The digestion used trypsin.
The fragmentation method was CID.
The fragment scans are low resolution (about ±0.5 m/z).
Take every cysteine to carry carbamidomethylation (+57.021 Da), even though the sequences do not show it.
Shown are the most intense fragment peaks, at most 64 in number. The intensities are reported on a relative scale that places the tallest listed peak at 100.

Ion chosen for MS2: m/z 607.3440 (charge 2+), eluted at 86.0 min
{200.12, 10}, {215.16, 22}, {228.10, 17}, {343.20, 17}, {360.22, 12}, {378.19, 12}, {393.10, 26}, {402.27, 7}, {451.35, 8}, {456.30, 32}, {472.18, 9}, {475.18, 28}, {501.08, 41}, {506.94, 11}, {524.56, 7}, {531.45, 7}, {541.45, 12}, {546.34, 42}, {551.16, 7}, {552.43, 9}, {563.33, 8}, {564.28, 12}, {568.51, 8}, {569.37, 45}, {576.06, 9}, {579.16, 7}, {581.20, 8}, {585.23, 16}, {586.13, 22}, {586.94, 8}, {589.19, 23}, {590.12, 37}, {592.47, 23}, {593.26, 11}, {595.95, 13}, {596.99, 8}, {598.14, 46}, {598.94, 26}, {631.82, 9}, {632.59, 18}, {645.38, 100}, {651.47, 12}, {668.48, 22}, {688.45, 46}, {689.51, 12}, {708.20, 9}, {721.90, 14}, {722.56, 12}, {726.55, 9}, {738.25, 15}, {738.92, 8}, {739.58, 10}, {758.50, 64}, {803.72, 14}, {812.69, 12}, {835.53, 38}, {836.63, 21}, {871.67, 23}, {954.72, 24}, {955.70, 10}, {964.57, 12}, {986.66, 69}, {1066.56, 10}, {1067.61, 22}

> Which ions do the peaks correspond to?
200.12 a2
228.10 b2
343.20 b3
456.30 b4
475.18 y4
546.34 y5
552.43 b5-NH3
569.37 b5
598.14 p-H2O^2+
645.38 y6
651.47 b6-NH3
668.48 b6
739.58 b7
758.50 y7
835.53 b8-H2O
836.63 b8-H2O iso1
871.67 y8
986.66 y9
1067.61 b10

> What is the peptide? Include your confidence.
NLDLIVANDVK
P(correct): 0.99

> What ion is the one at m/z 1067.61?
The signal at m/z 1067.61 corresponds to b10, namely the first 10 residues (NLDLIVANDV), charge 1+.

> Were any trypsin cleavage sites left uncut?
None were missed.

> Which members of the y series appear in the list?
y4, y5, y6, y7, y8 and y9.

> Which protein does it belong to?
Coenzyme A biosynthesis bifunctional protein CoaBC (coaBC, O35033), residues 344 to 354.